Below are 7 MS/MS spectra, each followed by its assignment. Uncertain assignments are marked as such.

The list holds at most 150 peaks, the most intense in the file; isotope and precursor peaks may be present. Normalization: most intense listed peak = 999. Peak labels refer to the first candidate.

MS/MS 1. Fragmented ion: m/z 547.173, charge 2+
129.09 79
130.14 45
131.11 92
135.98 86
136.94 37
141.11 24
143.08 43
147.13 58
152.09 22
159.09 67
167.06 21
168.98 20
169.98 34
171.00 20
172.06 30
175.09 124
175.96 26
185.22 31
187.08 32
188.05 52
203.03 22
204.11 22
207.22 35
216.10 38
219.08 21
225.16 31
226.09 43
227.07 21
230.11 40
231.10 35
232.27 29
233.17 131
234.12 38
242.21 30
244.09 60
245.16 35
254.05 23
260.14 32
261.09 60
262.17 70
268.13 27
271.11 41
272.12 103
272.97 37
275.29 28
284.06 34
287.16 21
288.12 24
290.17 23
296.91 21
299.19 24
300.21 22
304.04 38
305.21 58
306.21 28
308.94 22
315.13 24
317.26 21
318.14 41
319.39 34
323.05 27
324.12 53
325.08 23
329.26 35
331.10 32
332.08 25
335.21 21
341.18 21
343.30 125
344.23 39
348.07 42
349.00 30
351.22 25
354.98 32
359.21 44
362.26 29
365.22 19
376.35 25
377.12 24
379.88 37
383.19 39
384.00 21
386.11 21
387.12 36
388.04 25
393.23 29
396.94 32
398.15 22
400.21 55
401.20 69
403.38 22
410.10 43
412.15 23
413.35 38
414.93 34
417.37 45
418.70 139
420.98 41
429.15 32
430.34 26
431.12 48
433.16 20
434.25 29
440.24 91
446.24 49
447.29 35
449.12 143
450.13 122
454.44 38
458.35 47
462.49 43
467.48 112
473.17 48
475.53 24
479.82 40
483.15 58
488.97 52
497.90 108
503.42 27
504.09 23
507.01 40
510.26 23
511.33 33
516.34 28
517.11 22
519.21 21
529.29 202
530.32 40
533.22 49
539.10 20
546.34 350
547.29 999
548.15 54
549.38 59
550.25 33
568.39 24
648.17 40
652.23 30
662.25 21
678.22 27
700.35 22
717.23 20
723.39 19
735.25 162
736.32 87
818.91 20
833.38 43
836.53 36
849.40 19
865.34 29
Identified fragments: 129.09 (y1-H2O) | 147.13 (y1) | 233.17 (a2) | 261.09 (b2) | 262.17 (y2) | 348.07 (b3) | 497.90 (p-H3PO4++) | 533.22 (y5-H3PO4) | 648.17 (y6-H3PO4) | 735.25 (y7-H3PO4) | 736.32 (y7-H3PO4 13C) | 833.38 (y7)
Leading candidate: MESDS[Phospho]DSDK
P(correct): 45%
Competing matches: MESDSDS[Phospho]DK - 45%; MES[Phospho]DSDSDK - 10%
Protein's organism: Mus musculus

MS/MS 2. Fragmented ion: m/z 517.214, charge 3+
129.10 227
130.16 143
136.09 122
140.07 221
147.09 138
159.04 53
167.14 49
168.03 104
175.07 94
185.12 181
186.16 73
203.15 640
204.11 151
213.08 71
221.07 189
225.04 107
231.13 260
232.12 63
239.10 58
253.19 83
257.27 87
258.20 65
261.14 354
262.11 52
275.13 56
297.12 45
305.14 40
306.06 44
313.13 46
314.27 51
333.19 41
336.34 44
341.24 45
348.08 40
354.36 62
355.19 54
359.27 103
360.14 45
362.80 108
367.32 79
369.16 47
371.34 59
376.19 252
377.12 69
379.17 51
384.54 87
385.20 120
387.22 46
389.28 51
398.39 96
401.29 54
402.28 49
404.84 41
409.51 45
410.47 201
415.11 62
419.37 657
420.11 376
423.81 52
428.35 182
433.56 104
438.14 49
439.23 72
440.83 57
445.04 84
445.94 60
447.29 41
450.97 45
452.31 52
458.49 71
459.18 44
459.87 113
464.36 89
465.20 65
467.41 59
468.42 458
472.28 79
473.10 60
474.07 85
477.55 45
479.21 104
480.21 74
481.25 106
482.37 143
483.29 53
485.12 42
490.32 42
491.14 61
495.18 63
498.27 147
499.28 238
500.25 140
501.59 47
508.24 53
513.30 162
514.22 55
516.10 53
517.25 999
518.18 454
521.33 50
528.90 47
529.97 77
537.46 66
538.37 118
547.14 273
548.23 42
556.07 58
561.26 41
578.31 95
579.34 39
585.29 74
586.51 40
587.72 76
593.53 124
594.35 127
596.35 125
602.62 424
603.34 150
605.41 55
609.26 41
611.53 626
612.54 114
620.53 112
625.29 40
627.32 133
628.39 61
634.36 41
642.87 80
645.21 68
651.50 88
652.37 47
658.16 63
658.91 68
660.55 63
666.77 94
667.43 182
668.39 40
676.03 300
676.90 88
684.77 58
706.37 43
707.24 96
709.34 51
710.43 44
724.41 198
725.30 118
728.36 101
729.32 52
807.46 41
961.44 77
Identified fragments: 129.10 (y1-H2O) | 147.09 (y1) | 203.15 (a2) | 204.11 (y2) | 213.08 (b2-H2O) | 231.13 (b2) | 261.14 (y3) | 362.80 (y7++) | 376.19 (y4) | 377.12 (y4 13C) | 513.30 (y5) | 514.22 (y5 13C) | 587.72 (b9++) | 609.26 (y6-H2O) | 611.53 (y11-H3PO4++) | 627.32 (y6 or b5-H2O) | 660.55 (y11++) | 676.03 (y12-H3PO4++) | 706.37 (y7-H2O) | 724.41 (y7) | 725.30 (y7 13C) | 728.36 (b6-H3PO4) | 729.32 (b6-H3PO4 13C) | 807.46 (y8-H3PO4)
Leading candidate: TEEERT[Phospho]PNHDGGK
P(correct): 98%
Competing matches: none close
Formula: C58H93N20O28P
Share of listed intensity explained: 25%
Bonds covered: 7 of 12
Protein's organism: Mus musculus

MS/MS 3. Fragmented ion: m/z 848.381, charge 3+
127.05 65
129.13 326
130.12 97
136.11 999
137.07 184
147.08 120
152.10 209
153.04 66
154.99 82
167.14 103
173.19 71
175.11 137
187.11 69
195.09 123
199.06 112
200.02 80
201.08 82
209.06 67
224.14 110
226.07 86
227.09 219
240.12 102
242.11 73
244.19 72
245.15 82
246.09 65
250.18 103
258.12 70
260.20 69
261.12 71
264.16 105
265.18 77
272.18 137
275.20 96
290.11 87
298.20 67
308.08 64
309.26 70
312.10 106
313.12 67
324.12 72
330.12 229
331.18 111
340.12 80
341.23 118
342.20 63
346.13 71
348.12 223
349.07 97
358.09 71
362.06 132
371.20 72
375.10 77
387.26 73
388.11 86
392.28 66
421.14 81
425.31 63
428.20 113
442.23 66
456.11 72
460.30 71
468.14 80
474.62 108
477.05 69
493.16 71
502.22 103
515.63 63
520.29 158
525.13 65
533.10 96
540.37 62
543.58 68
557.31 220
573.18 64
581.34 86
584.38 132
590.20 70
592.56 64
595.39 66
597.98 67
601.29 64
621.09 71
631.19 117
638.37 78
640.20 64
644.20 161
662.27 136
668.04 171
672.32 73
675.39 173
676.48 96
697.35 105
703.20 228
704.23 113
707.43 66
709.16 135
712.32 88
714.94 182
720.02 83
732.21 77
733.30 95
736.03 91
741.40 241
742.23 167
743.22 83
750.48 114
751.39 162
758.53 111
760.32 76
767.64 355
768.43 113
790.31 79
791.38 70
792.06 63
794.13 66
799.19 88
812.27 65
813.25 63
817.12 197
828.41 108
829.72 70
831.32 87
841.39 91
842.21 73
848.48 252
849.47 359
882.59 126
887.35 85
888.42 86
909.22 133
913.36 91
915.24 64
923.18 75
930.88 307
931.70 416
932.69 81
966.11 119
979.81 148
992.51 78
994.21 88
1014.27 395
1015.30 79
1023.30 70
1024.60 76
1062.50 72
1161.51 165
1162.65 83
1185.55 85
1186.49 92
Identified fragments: 167.14 (b2-H3PO4) | 175.11 (y1) | 224.14 (b3-H3PO4) | 272.18 (y2) | 442.23 (y4-H2O) | 460.30 (y4) | 557.31 (y5) | 668.04 (y12++) | 767.64 (y14++) | 817.12 (y15++) | 882.59 (y16++) | 930.88 (y17++) | 994.21 (b18++) | 1014.27 (y18++ or y19-H3PO4++)
Leading candidate: S[Phospho]PGPPS[Phospho]PMVAQGTQTPHRPSTPR
P(correct): 99%
Competing matches: none close
Formula: C101H165N33O38P2S
Share of listed intensity explained: 14%
Bonds covered: 9 of 22
Protein's organism: Mus musculus

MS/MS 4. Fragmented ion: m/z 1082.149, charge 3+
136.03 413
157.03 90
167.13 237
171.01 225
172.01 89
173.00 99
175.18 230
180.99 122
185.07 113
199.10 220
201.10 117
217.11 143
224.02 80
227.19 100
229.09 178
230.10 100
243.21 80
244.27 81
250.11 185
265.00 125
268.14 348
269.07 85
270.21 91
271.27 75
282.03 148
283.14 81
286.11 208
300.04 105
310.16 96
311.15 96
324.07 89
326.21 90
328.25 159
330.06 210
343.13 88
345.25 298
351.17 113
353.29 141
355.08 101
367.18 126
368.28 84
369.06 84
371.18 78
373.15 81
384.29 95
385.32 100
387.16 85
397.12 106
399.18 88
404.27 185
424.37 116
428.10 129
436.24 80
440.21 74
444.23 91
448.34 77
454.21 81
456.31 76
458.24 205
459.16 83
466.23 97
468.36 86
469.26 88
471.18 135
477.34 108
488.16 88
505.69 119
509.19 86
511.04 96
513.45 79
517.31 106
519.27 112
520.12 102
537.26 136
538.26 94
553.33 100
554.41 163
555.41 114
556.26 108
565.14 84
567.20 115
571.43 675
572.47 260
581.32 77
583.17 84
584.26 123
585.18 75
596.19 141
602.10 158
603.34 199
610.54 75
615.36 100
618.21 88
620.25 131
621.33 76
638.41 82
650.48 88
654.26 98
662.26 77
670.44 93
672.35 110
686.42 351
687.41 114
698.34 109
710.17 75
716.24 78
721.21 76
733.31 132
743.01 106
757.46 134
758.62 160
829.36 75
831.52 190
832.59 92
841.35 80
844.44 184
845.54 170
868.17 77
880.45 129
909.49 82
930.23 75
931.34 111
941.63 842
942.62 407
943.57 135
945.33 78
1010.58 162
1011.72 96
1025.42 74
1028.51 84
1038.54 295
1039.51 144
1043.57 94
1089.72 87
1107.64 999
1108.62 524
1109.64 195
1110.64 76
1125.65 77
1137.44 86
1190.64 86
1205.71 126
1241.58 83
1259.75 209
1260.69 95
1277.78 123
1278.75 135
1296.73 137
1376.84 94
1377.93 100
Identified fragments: 175.18 (y1) | 199.10 (b2-H2O) | 217.11 (b2) | 270.21 (y2-H2O) | 328.25 (y3-NH3) | 345.25 (y3) | 373.15 (b4-H2O) | 488.16 (b5-NH3) | 554.41 (y5-NH3 or y11-H3PO4++) | 571.43 (y5) | 572.47 (y5 13C) | 620.25 (b6) | 686.42 (y6) | 687.41 (y6 13C) | 716.24 (b7-NH3) | 733.31 (b7) | 757.46 (y7) | 829.36 (b8-H2O) | 844.44 (y8) | 941.63 (y9) | 942.62 (y9 13C) | 1010.58 (y10-H3PO4) | 1011.72 (y10-H3PO4 13C) | 1028.51 (y19++) | 1107.64 (y11-H3PO4) | 1205.71 (y11)
Leading candidate: DTSSNDINGGVEPT[Phospho]PSTVSTPS[Phospho]PSADLLGLR
P(correct): 25%
Competing matches: DTSSNDINGGVEPTPSTVST[Phospho]PS[Phospho]PSADLLGLR - 20%; DTSSNDINGGVEPTPSTVS[Phospho]TPS[Phospho]PSADLLGLR - 20%; DTSSNDINGGVEPTPST[Phospho]VSTPS[Phospho]PSADLLGLR - 15%
Protein's organism: Mus musculus

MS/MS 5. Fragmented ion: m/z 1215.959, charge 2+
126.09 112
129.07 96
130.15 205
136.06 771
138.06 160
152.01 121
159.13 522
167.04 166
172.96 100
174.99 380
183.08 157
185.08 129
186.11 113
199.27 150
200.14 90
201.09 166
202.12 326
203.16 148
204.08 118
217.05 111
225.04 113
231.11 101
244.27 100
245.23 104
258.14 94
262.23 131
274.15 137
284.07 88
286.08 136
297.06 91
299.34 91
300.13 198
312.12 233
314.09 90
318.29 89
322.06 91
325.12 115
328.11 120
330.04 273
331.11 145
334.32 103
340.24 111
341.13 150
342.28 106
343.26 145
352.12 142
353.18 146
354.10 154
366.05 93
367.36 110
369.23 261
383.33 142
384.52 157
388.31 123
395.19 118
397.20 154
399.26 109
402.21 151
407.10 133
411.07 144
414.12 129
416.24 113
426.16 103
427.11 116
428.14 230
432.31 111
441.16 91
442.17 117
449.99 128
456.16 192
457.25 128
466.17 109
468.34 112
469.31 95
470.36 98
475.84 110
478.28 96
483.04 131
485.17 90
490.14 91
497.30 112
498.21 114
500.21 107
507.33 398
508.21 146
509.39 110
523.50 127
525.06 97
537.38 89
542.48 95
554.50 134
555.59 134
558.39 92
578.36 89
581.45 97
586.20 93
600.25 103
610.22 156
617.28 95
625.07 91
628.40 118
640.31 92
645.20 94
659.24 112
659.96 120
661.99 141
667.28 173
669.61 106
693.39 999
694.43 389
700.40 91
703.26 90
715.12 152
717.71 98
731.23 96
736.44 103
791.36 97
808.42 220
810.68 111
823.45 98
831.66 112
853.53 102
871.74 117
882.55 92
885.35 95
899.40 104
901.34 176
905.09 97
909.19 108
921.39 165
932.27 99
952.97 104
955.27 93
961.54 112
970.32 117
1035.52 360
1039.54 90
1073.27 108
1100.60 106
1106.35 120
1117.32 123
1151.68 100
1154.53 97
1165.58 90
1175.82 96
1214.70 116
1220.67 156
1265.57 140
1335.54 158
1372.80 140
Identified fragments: no assignments
Leading candidate: unidentified

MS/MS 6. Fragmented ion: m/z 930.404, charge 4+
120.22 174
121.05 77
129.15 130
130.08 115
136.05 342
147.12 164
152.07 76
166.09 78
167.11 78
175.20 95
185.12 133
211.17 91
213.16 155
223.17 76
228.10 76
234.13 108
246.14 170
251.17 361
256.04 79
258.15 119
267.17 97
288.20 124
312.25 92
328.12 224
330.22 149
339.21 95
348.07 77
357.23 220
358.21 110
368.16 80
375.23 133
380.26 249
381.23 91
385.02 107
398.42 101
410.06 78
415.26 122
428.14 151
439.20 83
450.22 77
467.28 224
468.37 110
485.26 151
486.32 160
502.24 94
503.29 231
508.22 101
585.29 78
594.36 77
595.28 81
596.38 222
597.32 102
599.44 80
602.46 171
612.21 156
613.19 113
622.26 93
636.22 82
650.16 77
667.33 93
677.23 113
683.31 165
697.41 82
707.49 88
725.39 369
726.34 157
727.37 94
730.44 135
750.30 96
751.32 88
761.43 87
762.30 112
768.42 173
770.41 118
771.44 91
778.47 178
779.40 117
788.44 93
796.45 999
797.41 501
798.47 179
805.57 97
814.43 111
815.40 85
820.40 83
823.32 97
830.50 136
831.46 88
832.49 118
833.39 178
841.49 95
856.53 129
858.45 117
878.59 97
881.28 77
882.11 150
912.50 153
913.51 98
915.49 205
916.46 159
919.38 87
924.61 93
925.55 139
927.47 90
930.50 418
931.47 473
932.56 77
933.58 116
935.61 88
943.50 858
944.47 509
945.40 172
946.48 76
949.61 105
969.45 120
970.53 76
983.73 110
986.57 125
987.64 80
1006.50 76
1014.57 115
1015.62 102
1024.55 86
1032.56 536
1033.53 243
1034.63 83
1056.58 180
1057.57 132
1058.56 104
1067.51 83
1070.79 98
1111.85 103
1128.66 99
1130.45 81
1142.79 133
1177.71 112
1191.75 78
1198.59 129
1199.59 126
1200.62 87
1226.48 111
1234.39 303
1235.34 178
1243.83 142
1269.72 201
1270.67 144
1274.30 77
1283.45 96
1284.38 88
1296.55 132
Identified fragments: 120.22 (immonium F) | 129.15 (y1-H2O) | 136.05 (immonium Y) | 147.12 (y1) | 223.17 (a2) | 251.17 (b2) | 375.23 (y3) | 380.26 (b3) | 381.23 (b3 13C) | 467.28 (b4) | 486.32 (y4-NH3) | 503.29 (y4) | 596.38 (b5) | 597.32 (b5 13C) | 602.46 (y5) | 725.39 (b6) | 726.34 (b6 13C) | 730.44 (y6) | 796.45 (b7) | 797.41 (b7 13C) | 841.49 (y7-NH3) | 858.45 (y7) | 943.50 (b8) | 944.47 (b8 13C) | 986.57 (y8) | 987.64 (y8 13C) | 1032.56 (y17-H3PO4++) | 1056.58 (b9) | 1057.57 (b9 13C) | 1269.72 (y11) | 1270.67 (y11 13C) | 1274.30 (b21++)
Leading candidate: LHESEEAFIPDDSSQYRT[Phospho]PS[Phospho]PGEQQQVQEVK
P(correct): 25%
Competing matches: LHESEEAFIPDDS[Phospho]SQYRT[Phospho]PSPGEQQQVQEVK - 25%; LHESEEAFIPDDSS[Phospho]QYRT[Phospho]PSPGEQQQVQEVK - 20%; LHESEEAFIPDDS[Phospho]SQYRTPS[Phospho]PGEQQQVQEVK - 10%

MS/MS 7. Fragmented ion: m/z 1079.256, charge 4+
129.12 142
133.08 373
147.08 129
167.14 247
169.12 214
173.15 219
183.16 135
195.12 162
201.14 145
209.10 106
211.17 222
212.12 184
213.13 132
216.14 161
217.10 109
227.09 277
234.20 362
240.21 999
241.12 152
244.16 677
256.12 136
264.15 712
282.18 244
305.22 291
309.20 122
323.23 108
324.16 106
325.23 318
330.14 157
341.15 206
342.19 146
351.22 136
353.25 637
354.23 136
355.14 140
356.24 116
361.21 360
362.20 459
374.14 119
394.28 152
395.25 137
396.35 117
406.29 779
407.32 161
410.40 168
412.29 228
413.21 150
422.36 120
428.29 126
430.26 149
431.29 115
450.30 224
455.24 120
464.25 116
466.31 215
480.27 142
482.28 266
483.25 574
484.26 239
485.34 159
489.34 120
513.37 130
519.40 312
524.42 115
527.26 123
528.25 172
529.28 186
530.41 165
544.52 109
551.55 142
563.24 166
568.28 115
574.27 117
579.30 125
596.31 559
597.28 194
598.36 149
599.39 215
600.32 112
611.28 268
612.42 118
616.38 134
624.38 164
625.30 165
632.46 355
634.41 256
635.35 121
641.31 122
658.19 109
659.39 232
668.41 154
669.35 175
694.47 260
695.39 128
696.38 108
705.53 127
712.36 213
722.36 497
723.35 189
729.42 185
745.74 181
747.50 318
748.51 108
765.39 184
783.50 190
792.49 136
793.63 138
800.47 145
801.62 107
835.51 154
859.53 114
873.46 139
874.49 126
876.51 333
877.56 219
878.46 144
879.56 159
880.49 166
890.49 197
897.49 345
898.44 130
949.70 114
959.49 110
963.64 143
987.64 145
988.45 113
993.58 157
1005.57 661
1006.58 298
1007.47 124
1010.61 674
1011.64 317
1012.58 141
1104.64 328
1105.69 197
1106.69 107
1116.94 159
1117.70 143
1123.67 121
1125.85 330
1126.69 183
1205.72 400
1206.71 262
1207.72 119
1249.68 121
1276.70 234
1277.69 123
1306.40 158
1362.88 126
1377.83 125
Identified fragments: 129.12 (y1-H2O) | 147.08 (y1) | 227.09 (b2-NH3) | 234.20 (y2) | 244.16 (b2) | 305.22 (y3) | 323.23 (b3-H2O) | 341.15 (b3) | 406.29 (y4) | 407.32 (y4 13C) | 412.29 (b4) | 483.25 (b5) | 484.26 (b5 13C) | 519.40 (y5) | 579.30 (b6-NH3) | 596.31 (b6) | 597.28 (b6 13C) | 632.46 (y6) | 729.42 (y7-H2O) | 747.50 (y7) | 748.51 (y7 13C) | 859.53 (b9-H2O or y8-NH3) | 876.51 (y8) | 1005.57 (y9) | 1006.58 (y9 13C) | 1104.64 (y10) | 1105.69 (y10 13C) | 1125.85 (y22-H3PO4++ or y21++) | 1205.72 (y11) | 1276.70 (y12) | 1277.69 (y12 13C) | 1377.83 (y13)
Leading candidate: DQPAALPLAAEETANLPPS[Phospho]PPPS[Phospho]PASEQTATVEEDLLTASK
P(correct): 35%
Competing matches: DQPAALPLAAEETANLPPSPPPS[Phospho]PAS[Phospho]EQTATVEEDLLTASK - 20%; DQPAALPLAAEETANLPPS[Phospho]PPPSPAS[Phospho]EQTATVEEDLLTASK - 15%; DQPAALPLAAEETANLPPSPPPS[Phospho]PASEQT[Phospho]ATVEEDLLTASK - 10%

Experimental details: Taxonomy: Mus musculus. The measurements were made on Orbitrap Fusion Lumos. Expect fragment mass errors of up to 0.5 m/z.